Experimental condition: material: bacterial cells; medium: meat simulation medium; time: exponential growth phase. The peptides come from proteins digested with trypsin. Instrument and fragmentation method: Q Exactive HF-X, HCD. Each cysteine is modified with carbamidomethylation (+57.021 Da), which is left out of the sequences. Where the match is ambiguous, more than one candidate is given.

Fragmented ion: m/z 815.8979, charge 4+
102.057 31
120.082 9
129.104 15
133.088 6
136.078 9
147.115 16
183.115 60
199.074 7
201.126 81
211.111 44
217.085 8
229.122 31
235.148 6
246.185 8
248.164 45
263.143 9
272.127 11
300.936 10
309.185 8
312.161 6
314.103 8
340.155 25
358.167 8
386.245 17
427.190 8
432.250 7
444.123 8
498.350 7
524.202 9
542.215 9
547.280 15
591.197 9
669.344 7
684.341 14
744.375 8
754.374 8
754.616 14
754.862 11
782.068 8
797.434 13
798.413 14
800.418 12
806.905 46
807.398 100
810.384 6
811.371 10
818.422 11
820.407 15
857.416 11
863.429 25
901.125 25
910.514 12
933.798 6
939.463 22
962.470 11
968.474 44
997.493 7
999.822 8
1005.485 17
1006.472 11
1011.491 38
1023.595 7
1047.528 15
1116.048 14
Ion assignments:
147.115	y1
248.164	y2
818.422	y14++
1047.528	y18++
1116.048	y19++
744.375	y19+++
782.068	y20+++
820.407	y21+++
863.429	y22+++
901.125	y23+++
939.463	y24+++
968.474	y25+++
1011.491	y26+++
229.122	b2
358.167	b3
129.104	y1-H2O
211.111	b2-H2O
340.155	b3-H2O
427.190	b4-H2O
542.215	b5-H2O
102.057	a1
201.126	a2
199.074	internal ES-H2O
217.085	internal ES
Call: EVESDLEDIHTELDSNKEELKSDLEDTK
Match confidence: strong
Mods: none | Calculated monoisotopic mass: 3259.5103 Da | Cleavages seen: 12 of 27 | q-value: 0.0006 | Measured neutral mass: 3259.562 Da | Residues the ladder does not order: E1-V2, T11-D14, S15-D26